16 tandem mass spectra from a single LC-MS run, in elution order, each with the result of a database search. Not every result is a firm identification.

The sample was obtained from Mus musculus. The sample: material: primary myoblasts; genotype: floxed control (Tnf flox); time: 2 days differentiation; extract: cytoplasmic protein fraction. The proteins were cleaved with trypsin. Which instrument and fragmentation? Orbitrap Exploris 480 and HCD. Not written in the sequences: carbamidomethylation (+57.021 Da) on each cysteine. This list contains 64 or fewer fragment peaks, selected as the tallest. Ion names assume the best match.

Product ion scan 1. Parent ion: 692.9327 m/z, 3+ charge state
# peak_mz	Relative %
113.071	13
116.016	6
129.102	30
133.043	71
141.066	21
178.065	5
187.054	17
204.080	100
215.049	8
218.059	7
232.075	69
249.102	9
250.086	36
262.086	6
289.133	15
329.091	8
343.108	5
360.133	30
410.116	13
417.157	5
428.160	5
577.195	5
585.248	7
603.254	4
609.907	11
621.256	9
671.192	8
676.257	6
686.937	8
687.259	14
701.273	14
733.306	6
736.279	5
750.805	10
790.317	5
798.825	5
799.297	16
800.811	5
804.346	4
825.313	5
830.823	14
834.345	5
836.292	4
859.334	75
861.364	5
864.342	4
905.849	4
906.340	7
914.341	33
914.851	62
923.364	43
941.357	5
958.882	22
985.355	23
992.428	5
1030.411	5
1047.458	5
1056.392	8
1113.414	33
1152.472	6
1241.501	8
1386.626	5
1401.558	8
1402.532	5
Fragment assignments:
204.080 a2
859.334 y15++
133.043 a1
232.075 b2
914.851 y16-NH3++
923.364 y16++
250.086 y2
1113.414 y10
360.133 b3
985.355 y8
958.882 y17++
799.297 y6
289.133 int CK
687.259 p-NH3+++
830.823 y14++
701.273 y12++
410.116 y3
750.805 y13++
621.256 y11++
1241.501 y11
1056.392 y9
686.937 p-H2O+++
1401.558 y12
671.192 y5
218.059 int GC
676.257 b6
262.086 int CT
834.345 b15++
577.195 b5
417.157 b4
343.108 b3-NH3
836.292 b7
905.849 b16-NH3++
Peptide call: CAQGCVCKGAADKCTCCA [99%]
Explained intensity: 74%

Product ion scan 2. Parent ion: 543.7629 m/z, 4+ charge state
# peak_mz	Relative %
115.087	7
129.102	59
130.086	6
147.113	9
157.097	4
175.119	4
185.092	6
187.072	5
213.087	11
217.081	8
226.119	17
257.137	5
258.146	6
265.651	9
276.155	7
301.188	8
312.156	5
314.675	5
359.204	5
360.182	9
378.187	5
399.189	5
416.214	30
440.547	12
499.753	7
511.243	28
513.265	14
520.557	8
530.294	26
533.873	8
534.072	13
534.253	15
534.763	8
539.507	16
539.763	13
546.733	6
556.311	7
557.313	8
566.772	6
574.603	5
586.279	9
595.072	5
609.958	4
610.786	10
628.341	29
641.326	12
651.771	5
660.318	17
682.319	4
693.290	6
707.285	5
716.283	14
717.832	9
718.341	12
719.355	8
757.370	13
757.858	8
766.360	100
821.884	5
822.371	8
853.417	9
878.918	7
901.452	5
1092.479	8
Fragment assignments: none made
Peptide call: no reliable match

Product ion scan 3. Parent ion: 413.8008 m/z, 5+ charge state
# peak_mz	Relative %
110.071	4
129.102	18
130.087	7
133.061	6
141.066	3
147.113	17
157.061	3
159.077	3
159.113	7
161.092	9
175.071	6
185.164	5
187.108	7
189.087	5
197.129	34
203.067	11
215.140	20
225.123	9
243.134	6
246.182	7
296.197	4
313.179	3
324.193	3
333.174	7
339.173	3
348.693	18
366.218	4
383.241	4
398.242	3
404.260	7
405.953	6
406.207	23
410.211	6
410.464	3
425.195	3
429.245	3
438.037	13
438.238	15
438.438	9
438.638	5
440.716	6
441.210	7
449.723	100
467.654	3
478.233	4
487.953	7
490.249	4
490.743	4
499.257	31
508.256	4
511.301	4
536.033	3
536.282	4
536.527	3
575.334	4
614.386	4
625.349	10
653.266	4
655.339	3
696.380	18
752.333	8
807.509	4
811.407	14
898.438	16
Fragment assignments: none made
Peptide call: unknown

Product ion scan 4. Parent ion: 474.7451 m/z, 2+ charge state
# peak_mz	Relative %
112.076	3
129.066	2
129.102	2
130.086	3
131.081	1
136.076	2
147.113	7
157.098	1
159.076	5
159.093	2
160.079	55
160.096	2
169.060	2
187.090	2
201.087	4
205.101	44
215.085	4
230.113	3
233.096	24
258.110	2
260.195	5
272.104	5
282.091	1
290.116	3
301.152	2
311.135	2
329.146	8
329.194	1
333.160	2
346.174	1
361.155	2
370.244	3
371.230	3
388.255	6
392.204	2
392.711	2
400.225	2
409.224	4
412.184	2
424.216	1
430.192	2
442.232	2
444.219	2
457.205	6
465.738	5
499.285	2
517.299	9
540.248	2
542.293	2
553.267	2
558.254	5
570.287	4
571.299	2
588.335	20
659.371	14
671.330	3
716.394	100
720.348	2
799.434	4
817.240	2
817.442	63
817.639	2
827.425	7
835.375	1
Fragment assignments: none made
Peptide call: no confident match

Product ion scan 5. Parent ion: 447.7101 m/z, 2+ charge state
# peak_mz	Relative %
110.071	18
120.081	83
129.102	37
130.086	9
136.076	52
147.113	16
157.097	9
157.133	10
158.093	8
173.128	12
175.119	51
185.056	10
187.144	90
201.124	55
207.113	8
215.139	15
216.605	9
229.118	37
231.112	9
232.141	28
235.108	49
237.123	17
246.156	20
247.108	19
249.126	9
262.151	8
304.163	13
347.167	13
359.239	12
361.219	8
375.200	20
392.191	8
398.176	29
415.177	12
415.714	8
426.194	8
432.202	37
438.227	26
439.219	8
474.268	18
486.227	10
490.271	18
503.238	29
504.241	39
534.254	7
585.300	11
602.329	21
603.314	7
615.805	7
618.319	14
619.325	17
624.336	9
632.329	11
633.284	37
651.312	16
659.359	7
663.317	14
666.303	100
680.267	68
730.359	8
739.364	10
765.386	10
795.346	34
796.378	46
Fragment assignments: none made
Peptide call: not identified

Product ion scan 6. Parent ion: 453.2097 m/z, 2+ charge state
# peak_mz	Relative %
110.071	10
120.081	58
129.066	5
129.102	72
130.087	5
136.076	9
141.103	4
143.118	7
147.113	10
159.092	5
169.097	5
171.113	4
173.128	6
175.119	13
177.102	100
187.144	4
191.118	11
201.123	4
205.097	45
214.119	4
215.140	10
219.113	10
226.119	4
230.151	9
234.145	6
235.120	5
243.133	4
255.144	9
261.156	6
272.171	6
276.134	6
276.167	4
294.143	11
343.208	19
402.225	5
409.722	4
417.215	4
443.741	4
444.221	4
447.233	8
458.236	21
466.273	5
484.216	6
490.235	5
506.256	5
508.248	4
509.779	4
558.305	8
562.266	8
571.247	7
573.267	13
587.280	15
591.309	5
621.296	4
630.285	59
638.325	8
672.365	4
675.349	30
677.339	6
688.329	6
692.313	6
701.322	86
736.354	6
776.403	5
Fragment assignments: none made
Peptide call: not identified

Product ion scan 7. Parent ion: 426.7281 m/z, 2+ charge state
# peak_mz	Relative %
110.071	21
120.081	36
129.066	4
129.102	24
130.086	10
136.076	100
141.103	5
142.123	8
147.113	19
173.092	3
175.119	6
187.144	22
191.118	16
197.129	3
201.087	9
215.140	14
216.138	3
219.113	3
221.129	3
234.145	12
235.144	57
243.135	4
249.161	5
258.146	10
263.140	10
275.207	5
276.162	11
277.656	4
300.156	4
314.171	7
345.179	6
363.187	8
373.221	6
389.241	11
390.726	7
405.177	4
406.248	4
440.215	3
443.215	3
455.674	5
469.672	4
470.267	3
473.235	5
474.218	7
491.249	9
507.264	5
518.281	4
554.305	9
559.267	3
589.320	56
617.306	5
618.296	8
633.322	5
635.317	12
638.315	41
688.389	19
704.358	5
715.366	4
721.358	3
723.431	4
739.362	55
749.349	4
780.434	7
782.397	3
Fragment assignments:
739.362 y6
638.315 y5
120.081 imm F
129.102 y1-H2O
187.144 a2
147.113 y1
215.140 b2
234.145 y2
130.086 y1-NH3
491.249 y4
363.187 y3
474.218 y4-NH3
345.179 y3-H2O
473.235 y4-H2O
405.177 int FQE
721.358 y6-H2O
197.129 b2-H2O
Peptide call: ITFQESK [98%]
Explained intensity: 36%

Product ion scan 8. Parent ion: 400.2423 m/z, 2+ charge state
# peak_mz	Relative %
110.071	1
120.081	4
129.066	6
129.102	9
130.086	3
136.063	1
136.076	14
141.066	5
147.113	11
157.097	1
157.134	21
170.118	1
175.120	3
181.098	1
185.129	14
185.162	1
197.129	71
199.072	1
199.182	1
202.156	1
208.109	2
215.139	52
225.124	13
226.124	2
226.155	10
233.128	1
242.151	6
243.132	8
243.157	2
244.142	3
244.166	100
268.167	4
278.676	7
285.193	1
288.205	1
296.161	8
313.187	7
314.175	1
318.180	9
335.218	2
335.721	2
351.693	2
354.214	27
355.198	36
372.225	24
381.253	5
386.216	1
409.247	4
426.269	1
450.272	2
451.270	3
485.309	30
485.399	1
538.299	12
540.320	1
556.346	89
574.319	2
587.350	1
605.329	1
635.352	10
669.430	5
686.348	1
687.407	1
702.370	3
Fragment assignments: none made
Peptide call: no peptide assigned

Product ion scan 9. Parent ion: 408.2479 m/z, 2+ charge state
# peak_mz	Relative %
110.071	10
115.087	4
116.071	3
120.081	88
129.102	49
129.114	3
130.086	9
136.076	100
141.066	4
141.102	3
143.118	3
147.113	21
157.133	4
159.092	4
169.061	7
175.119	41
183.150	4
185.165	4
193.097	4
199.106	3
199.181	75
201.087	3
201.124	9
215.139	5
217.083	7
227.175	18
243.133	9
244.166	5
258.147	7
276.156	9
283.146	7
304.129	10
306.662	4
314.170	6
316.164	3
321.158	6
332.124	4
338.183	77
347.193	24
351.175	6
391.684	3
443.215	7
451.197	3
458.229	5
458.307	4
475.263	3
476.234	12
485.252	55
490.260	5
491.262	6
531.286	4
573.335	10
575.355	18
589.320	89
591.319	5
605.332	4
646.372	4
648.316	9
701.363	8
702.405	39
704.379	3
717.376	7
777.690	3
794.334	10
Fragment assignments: none made
Peptide call: not identified

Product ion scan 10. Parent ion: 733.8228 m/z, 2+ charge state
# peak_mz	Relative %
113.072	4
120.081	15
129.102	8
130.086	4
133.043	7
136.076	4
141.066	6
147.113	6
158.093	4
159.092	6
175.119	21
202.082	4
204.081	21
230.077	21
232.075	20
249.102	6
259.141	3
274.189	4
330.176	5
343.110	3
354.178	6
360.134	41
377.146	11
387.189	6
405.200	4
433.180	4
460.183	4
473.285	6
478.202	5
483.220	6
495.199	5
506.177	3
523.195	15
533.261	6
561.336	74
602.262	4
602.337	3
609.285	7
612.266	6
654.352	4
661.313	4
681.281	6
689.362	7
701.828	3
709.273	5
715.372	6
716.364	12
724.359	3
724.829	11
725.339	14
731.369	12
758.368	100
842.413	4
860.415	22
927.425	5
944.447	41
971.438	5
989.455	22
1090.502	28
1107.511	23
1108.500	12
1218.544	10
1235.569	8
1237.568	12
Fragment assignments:
758.368 y6
360.134 b3
944.447 y7
1107.511 y8
204.081 a2
232.075 b2
523.195 b4
1218.544 y9-NH3
1235.569 y9
129.102 y1-H2O
609.285 y9-H2O++
133.043 a1
159.092 imm W
354.178 int PQQ
533.261 y4
387.189 y3-H2O
483.220 int PQQE
681.281 a5
147.113 y1
612.266 int PQQEE
495.199 a4
927.425 y7-NH3
709.273 b5
661.313 y5
136.076 imm Y
130.086 y1-NH3
405.200 y3
506.177 b4-NH3
343.110 b3-NH3
Peptide call: CAQYWPQQEEK [99%]
Explained intensity: 50%
Probably co-isolated: NDFTEEEEAQVR/2 at m/z 733.82, with y1 175.119, b2 230.077, y2 274.189, b3 377.146, y4 473.285, y6 731.369, y7 860.415, y8 989.455, y9 1090.502, y10 1237.568

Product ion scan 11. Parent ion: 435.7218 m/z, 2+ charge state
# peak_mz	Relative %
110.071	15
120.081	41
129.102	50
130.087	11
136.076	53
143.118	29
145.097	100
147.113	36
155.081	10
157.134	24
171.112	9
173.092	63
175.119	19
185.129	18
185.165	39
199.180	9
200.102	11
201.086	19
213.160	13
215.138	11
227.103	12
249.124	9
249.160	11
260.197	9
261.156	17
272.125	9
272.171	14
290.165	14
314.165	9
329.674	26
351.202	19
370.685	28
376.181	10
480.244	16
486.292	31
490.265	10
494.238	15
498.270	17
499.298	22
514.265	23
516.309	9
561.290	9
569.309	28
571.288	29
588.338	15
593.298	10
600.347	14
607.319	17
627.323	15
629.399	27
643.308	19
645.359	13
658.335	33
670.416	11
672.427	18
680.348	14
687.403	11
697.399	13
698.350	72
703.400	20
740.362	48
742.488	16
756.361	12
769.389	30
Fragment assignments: none made
Peptide call: none found
Seems to contain ions of: LEGHGLPTNLPR/3 at m/z 435.24, with y1 175.119, y2 272.171, b5 494.238, y4 499.298, y5 600.347, b6 607.319, y6 697.399

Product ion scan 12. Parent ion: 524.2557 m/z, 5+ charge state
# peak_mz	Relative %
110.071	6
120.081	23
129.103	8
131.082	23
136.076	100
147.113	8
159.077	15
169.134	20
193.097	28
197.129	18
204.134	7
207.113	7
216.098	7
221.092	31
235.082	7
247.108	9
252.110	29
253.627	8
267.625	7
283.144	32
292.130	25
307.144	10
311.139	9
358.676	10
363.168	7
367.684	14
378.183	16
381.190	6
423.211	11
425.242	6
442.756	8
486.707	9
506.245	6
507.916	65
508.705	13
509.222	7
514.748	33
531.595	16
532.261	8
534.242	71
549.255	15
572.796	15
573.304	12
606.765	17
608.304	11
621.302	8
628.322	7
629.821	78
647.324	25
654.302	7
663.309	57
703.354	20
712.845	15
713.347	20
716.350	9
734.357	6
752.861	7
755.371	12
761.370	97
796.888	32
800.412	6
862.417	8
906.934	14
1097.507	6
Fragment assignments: none made
Peptide call: no reliable match

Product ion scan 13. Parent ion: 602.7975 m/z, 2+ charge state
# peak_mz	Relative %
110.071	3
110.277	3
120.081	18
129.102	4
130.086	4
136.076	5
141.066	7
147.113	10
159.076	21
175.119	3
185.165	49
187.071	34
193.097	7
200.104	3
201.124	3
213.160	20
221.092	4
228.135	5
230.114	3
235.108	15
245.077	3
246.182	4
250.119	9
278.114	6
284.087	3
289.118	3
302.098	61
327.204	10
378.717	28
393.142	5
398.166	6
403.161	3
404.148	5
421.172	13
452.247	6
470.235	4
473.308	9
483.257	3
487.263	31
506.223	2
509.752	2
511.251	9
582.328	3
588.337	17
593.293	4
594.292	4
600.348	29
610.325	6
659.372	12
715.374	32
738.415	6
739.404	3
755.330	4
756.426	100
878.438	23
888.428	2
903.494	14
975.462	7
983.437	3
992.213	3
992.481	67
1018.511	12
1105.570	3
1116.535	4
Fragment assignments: none made
Peptide call: no confident match

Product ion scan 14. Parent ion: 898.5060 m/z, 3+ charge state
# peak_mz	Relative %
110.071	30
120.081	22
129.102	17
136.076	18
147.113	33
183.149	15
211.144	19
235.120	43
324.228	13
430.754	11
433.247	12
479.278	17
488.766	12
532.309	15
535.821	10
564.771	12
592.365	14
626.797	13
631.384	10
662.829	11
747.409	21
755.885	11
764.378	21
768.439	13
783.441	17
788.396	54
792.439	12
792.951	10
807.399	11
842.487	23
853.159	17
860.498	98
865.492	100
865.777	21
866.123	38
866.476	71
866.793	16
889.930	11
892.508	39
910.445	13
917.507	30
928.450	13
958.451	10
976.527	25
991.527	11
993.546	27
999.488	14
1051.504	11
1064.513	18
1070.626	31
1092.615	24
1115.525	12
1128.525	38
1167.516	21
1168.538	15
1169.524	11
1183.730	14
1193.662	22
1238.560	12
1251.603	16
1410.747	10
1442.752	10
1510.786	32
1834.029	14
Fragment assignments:
865.492 y9
860.498 b8
235.120 b2
892.508 p-H2O+++
147.113 y1
1510.786 y15
1070.626 b10
110.071 imm H
917.507 y18++
993.546 y10
976.527 y10-NH3
1092.615 y11
842.487 b8-H2O
1193.662 y12
747.409 b7
211.144 int PL
129.102 y1-H2O
479.278 b9++
532.309 y6
183.149 int PL-CO
592.365 b11++
1834.029 y18
1183.730 b11
768.439 y8
324.228 int LLP
792.439 b15-H2O++
488.766 y10-NH3++
433.247 y9++
430.754 b8++
755.885 y15++
535.821 b10++
631.384 y7
Peptide call: HPLTGQLLPLITDTTVQPHVGTGAVK [99%]
Explained intensity: 57%

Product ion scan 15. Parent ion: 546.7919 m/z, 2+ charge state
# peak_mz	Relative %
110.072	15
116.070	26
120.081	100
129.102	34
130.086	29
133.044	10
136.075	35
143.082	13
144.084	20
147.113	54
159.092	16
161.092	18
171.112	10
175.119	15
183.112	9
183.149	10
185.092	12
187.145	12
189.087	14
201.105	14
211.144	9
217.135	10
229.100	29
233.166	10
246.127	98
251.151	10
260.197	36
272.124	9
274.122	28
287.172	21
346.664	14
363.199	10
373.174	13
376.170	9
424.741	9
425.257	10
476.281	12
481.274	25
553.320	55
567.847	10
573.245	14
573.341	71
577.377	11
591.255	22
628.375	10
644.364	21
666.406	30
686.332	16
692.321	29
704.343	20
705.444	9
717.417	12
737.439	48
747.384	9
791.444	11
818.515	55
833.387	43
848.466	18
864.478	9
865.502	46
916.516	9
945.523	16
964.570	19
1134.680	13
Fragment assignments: none made
Peptide call: none found
Seems to contain ions of: STTTIGLVQALGAHLR/3 at m/z 546.65, with y1 175.119, b2 189.087, y5 553.320, y6 666.406, y7 737.439, y8 865.502, y9 964.570, y11 1134.680

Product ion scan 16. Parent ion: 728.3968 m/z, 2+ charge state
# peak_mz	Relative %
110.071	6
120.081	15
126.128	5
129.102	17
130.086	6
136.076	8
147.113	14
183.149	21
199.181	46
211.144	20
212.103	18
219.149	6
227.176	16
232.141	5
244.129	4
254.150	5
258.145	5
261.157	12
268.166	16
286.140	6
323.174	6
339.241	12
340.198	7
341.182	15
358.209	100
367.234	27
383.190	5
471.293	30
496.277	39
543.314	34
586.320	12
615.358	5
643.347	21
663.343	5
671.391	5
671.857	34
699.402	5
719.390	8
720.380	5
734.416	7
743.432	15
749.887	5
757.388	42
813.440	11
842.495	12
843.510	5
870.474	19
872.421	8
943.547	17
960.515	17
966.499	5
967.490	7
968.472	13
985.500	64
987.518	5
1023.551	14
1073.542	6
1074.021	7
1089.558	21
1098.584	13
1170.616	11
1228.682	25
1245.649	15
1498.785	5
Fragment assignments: none made
Peptide call: unassigned